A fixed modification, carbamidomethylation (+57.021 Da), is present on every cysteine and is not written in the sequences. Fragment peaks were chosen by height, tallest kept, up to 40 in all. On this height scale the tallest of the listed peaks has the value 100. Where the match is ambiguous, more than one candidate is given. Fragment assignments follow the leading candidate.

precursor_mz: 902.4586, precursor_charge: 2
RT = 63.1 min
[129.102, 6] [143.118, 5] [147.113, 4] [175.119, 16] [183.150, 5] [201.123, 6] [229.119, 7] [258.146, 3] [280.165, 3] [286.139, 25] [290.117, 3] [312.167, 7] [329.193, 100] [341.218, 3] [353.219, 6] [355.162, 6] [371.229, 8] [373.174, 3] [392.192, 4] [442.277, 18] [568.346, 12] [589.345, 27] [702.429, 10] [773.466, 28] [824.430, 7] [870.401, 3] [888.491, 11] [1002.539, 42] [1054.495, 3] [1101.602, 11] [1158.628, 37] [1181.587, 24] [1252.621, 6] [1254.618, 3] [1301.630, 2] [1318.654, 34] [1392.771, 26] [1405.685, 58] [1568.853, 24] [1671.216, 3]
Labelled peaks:
  175.119 y1 +R
  329.193 y3 +PG
  442.277 y4 +I
  589.345 y5 +F
  702.429 y6 +I
  773.466 y7 +A
  888.491 y8 +D
  1002.539 y9 +N
  1101.602 y10 +V
  1158.628 y11 +G
  1318.654 y12 +C
  1405.685 y13 +S
  229.119 b2 +ID
  286.139 b3 +G
  312.167 y3-NH3
  1301.630 y12-NH3
  201.123 a2
  258.146 a3
  373.174 internal DGLS
Top hit: IDGLSCGVNDAIFIPGR (very high)
Formula: C78H126N22O25S
Order not fixed by the main ion series: I1-D2, P15-G16

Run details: Sample from Schistosoma mansoni. The sample: material: esophageal fragment; time: adult, 45 days after mouse infection. The protease here was trypsin.